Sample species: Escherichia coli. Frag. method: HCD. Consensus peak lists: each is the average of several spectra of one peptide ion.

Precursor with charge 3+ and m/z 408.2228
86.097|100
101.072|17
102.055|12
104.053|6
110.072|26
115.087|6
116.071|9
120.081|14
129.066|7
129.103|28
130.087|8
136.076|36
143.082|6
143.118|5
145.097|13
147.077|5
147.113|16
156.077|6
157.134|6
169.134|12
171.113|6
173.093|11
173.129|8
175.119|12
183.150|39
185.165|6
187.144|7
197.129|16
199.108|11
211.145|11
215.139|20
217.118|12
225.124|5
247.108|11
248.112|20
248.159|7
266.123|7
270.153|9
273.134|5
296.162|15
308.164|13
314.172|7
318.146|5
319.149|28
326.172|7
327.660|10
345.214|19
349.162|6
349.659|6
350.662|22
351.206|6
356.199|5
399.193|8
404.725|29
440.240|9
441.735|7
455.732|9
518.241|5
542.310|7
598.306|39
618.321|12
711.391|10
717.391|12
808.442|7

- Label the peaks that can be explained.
  - L/I immonium, 86.10
- y5+, 598.31
- y7++, 404.73
- H immonium, 110.07
- a2+, 215.14
- Q immonium, 101.07
- y1+, 175.12
- a1+, 102.06
- y6+, 711.39
- y3+, 440.24
- y7+, 808.44
- b3-H2O+, 326.17
- y6++, 356.20
- b2-H2O+, 225.12

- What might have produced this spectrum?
  ELTAPISAHQR
Posterior probability: 99%